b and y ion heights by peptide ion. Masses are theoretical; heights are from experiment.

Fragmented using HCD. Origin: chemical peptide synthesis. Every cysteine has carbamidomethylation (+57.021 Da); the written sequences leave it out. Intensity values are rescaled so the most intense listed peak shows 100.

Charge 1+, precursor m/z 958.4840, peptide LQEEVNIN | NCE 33
(133.061,6) [y1+]  (242.150,100) [b2+]  (246.145,16) [y2+]  (360.188,3) [y3+]
(371.193,57) [b3+]  (500.235,61) [b4+]  (599.304,26) [b5+]  (713.346,19) [b6+]
(826.430,13) [b7+]

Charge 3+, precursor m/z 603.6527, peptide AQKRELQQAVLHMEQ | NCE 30
(110.071,48) [H immonium]  (147.076,100) [y1+]  (200.103,23) [b2+]  (276.119,15) [y2+]
(307.174,2) [b5++]  (363.716,5) [b6++]  (407.159,13) [y3+]  (427.746,20) [b7++]
(491.775,14) [b8++]  (527.294,22) [b9++]  (544.218,24) [y4+]  (576.828,27) [b10++]
(613.342,6) [b5+]  (633.370,32) [b11++]  (657.302,21) [y5+]  (663.330,3) [y11++]
(701.899,68) [b12++]  (726.426,8) [b6+]  (741.380,9) [y12++]  (756.371,21) [y6+]
(767.420,28) [b13++]  (805.428,24) [y13++]  (827.408,27) [y7+]  (831.941,40) [b14++]
(854.484,15) [b7+]  (955.467,10) [y8+]  (1053.580,4) [b9+]  (1152.648,5) [b10+]
(1265.732,13) [b11+]

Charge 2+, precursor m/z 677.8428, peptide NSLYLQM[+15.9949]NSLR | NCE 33
(175.119,21) [y1+]  (202.082,57) [b2+]  (288.203,8) [y2+]  (315.166,100) [b3+]
(375.235,11) [y3+]  (382.690,6) [y6++]  (439.232,9) [y7++]  (478.230,14) [b4+]
(489.278,19) [y4+]  (520.763,8) [y8++]  (577.305,4) [y9++]  (591.314,3) [b5+]
(636.313,32) [y5+]  (719.372,2) [b6+]  (764.372,68) [y6+]  (866.408,1) [b7+]
(877.456,82) [y7+]  (1040.519,81) [y8+]  (1153.603,15) [y9+]

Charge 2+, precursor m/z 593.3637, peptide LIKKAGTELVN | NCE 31
(133.061,100) [y1+]  (227.175,40) [b2+]  (232.129,47) [y2+]  (421.261,8) [b8++]
(477.803,44) [b9++]  (480.280,22) [y9++]  (527.337,40) [b10++]  (554.402,7) [b5+]
(575.304,5) [y5+]  (703.362,9) [y7+]  (831.457,14) [y8+]  (841.514,23) [b8+]
(954.598,61) [b9+]  (959.552,32) [y9+]  (1053.667,28) [b10+]

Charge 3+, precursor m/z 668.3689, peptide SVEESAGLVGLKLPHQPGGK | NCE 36
(147.113,2) [y1+]  (187.108,49) [b2+]  (204.134,7) [y2+]  (261.156,11) [y3+]
(316.150,11) [b3+]  (358.208,100) [y4+]  (360.693,2) [y7++]  (481.283,2) [y9++]
(486.267,9) [y5+]  (537.825,1) [y10++]  (566.335,7) [y11++]  (615.870,7) [y12++]
(623.326,8) [y6+]  (700.922,13) [y14++]  (720.379,49) [y7+]  (736.441,5) [y15++]
(779.957,11) [y16++]  (833.463,15) [y8+]  (844.478,5) [y17++]  (900.486,5) [b18++]
(908.999,10) [y18++]  (961.558,12) [y9+]  (1074.642,8) [y10+]  (1131.663,31) [y11+]
(1230.732,11) [y12+]  (1400.837,1) [y14+]

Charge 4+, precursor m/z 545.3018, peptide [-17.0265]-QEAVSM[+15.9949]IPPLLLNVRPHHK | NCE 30
(147.113,2) [y1+]  (241.082,5) [b2+]  (284.172,2) [y2+]  (312.119,8) [b3+]
(411.187,13) [b4+]  (441.938,2) [y11+++]  (474.289,26) [y12+++]  (498.219,2) [b5+]
(500.794,3) [y8++]  (557.336,7) [y9++]  (590.007,2) [y15+++]  (613.878,5) [y10++]
(645.255,2) [b6+]  (662.404,32) [y11++]  (710.930,100) [y12++]  (767.472,11) [y13++]
(884.506,2) [y15++]  (887.496,2) [y7+]  (1000.580,1) [y8+]

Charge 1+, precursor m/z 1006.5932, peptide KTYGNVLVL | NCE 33
(230.150,10) [b2+]  (393.213,9) [b3+]  (450.235,15) [b4+]  (564.278,32) [b5+]
(663.346,100) [b6+]  (776.430,97) [b7+]  (875.499,67) [b8+]

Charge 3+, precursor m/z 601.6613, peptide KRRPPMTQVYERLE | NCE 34
(148.060,86) [y1+]  (209.126,3) [y3++]  (221.156,18) [b3++]  (261.145,28) [y2+]
(269.682,3) [b4++]  (285.203,8) [b2+]  (318.209,3) [b5++]  (355.179,8) [y5++]
(383.729,12) [b6++]  (404.714,3) [y6++]  (417.246,49) [y3+]  (434.253,34) [b7++]
(441.304,24) [b3+]  (498.282,43) [b8++]  (546.288,30) [y4+]  (547.816,59) [b9++]
(629.348,47) [b10++]  (633.313,4) [y10++]  (681.840,32) [y11++]  (693.869,59) [b11++]
(709.352,100) [y5+]  (759.890,24) [y12++]  (808.420,66) [y6+]  (936.479,27) [y7+]
(1037.526,22) [y8+]

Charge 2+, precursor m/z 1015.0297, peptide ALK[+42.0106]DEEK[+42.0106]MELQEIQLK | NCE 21
(260.197,24) [y2+]  (355.234,48) [b3+]  (388.255,77) [y3+]  (470.261,26) [b4+]
(501.340,53) [y4+]  (630.382,45) [y5+]  (758.441,54) [y6+]  (871.525,64) [y7+]
(898.452,58) [b7+]  (922.969,100) [y14++]  (1000.567,75) [y8+]  (1029.492,25) [b8+]
(1131.608,73) [y9+]  (1158.535,58) [b9+]  (1271.619,52) [b10+]  (1301.713,29) [y10+]
(1430.756,18) [y11+]  (1528.720,28) [b12+]  (1641.804,27) [b13+]  (1674.825,28) [y13+]

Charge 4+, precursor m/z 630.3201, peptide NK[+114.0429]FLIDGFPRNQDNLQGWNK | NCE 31
(147.113,19) [y1+]  (261.156,43) [y2+]  (357.188,35) [b2+]  (373.203,4) [y6++]
(447.235,15) [y3+]  (504.257,99) [y4+]  (617.341,53) [b4+]  (632.315,55) [y5+]
(735.366,100) [y12++]  (745.399,19) [y6+]  (808.900,14) [y13++]  (830.416,16) [b13++]
(837.411,40) [y14++]  (845.452,9) [b6+]  (859.442,16) [y7+]  (887.437,40) [b14++]
(894.924,49) [y15++]  (902.473,28) [b7+]  (951.466,16) [y16++]  (1049.542,14) [b8+]

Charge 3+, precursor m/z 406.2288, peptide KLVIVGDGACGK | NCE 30
(147.113,13) [y1+]  (204.134,19) [y2+]  (218.105,3) [y4++]  (242.186,5) [b2+]
(246.615,2) [y5++]  (304.129,4) [y6++]  (341.255,26) [b3+]  (364.165,48) [y3+]
(427.261,1) [b9++]  (435.202,11) [y4+]  (454.339,100) [b4+]  (492.223,57) [y5+]
(553.407,8) [b5+]  (607.250,18) [y6+]  (610.429,4) [b6+]  (664.272,66) [y7+]
(763.340,4) [y8+]  (782.477,2) [b8+]

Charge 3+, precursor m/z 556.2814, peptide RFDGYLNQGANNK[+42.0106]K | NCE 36
(147.113,6) [y1+]  (317.218,17) [y2+]  (419.204,16) [b3+]  (431.261,13) [y3+]
(476.225,35) [b4+]  (545.304,24) [y4+]  (616.341,15) [y5+]  (639.289,100) [b5+]
(673.363,41) [y6+]  (752.373,37) [b6+]  (801.421,4) [y7+]  (866.416,16) [b7+]
(915.464,6) [y8+]

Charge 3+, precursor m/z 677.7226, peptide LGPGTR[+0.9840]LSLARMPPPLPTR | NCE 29
(171.113,10) [b2+]  (340.708,5) [y6++]  (389.235,17) [y7++]  (562.333,2) [b11++]
(568.324,7) [y10++]  (583.356,5) [y5+]  (624.866,15) [y11++]  (668.382,56) [y12++]
(680.409,17) [y6+]  (724.924,100) [y13++]  (777.462,24) [y7+]  (803.466,39) [y14++]
(853.990,22) [y15++]  (882.501,44) [y16++]  (931.027,39) [y17++]  (959.538,29) [y18++]